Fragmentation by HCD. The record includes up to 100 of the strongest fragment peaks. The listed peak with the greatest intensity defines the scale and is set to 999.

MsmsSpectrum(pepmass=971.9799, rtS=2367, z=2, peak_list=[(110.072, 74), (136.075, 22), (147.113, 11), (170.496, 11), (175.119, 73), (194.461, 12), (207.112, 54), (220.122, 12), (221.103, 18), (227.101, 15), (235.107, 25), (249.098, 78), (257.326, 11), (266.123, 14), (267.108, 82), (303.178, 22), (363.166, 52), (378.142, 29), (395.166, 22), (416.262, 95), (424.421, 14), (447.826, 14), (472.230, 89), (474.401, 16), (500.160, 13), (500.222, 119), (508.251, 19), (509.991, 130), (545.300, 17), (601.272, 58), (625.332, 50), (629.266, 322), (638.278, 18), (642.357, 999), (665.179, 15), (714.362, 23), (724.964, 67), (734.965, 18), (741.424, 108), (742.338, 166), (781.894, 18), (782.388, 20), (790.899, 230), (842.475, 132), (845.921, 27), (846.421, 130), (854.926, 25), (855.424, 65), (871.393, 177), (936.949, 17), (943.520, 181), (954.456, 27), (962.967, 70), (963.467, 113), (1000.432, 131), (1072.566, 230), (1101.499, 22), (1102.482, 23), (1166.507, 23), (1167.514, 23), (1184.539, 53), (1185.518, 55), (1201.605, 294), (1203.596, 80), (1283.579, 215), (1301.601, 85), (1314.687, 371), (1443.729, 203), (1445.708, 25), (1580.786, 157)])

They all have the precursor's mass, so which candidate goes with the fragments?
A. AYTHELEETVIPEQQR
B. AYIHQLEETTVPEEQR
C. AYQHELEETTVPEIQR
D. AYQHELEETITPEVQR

C, i.e. AYQHELEETTVPEIQR. Per candidate, the matched b and y ions number 4 for A, 5 for B, 22 for C and 19 for D.

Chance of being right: 99%
Fragment ions:
110.072	immonium H
136.075	immonium Y
175.119	y1
207.112	a2
227.101	PE internal
235.107	b2
249.098	HE-H2O internal
266.123	QH internal
267.108	HE internal
303.178	y2
363.166	b3
395.166	QHE internal
416.262	y3
472.230	a4
500.222	b4
508.251	QHEL internal
545.300	y4
601.272	a5
625.332	y5-NH3
629.266	b5
642.357	y5
741.424	y6
781.894	y13-H2O^2
782.388	y13-NH3^2
790.899	y13^2
842.475	y7
845.921	y14-H2O^2
846.421	y14-NH3^2
854.926	y14^2
871.393	b7
943.520	y8
962.967	precursor-H2O^2
963.467	precursor-NH3^2
1000.432	b8
1072.566	y9
1201.605	y10
1283.579	b11-H2O
1301.601	b11
1314.687	y11
1443.729	y12
1580.786	y13